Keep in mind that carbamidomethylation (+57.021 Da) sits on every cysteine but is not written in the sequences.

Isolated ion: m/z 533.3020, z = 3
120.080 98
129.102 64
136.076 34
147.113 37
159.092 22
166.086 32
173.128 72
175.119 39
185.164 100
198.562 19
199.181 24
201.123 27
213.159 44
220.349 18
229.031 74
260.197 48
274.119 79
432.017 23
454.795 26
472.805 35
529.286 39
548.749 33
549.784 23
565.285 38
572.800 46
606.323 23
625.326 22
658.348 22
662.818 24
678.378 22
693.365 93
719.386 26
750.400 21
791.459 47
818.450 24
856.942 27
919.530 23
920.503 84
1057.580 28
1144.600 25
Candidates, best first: {"VIAAVSHELITSTTR": "99%"}
Mods: none
Chemical formula: C69H120N20O23
Calculated mass: 1596.8835 Da
Precursor error: +0.4 ppm
Cleavages seen: 7 of 14
Protein: Huntingtin (HTT, P42858)
Residues: 1005-1019
Taxon: Homo sapiens
Labelled peaks: {"y1": 175.119, "a2": 185.164, "b2": 213.159, "y9^2+": 529.286, "y5": 565.285, "y10^2+": 572.800, "y6": 678.378, "y13^2+": 693.365, "y7": 791.459, "b9": 920.503, "y9": 1057.580, "y10": 1144.600}

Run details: Sample species: Homo sapiens. Sample details: material: frontal cortex; clinical group: Alzheimer's disease. Digestion of the proteins employed trypsin. Instrument = Orbitrap Eclipse; fragmentation = HCD.